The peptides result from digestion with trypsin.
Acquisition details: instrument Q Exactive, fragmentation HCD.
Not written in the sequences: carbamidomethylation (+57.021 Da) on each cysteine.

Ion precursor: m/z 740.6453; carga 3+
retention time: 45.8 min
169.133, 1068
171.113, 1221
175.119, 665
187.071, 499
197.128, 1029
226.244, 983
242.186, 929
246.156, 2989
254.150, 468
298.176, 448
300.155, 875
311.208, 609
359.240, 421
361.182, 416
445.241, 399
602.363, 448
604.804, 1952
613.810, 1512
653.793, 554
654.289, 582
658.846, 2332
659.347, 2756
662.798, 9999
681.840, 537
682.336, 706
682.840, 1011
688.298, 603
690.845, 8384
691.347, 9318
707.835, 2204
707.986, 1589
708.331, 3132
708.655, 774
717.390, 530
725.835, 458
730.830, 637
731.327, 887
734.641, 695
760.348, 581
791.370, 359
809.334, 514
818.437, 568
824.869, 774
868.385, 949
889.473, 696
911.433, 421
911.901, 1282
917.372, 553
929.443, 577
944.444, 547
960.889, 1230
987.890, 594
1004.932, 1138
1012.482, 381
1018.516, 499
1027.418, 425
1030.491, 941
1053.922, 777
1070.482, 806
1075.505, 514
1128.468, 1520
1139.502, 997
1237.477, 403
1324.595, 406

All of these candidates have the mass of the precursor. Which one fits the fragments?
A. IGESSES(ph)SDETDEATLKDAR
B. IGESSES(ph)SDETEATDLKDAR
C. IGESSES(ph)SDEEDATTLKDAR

Choice B, IGESSES(ph)SDETEATDLKDAR. b and y ions matched in the spectrum: 13 for A, 17 for B and 12 for C.

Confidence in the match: 90%
Close rivals: IGESSESS(ph)DETEATDLKDAR, probability 5%
Peak labels for the first candidate: 171.11 [b2] | 175.12 [y1] | 246.16 [y2] | 300.16 [b3] | 361.18 [y3] | 445.24 [y8^2] | 602.36 [y5] | 707.99 [precursor-H3PO4^3] | 717.39 [y6] | 725.84 [y13^2] | 734.64 [precursor-H2O^3] | 760.35 [y14-H3PO4^2] | 809.33 [y14^2] | 818.44 [y7] | 824.87 [y15-H3PO4^2] | 868.39 [y16-H3PO4^2] | 889.47 [y8] | 911.90 [y17-H3PO4^2] | 917.37 [y16^2] | 960.89 [y17^2] | 987.89 [b18^2] | 1004.93 [y19-H3PO4^2] | 1018.52 [y9] | 1053.92 [y19^2]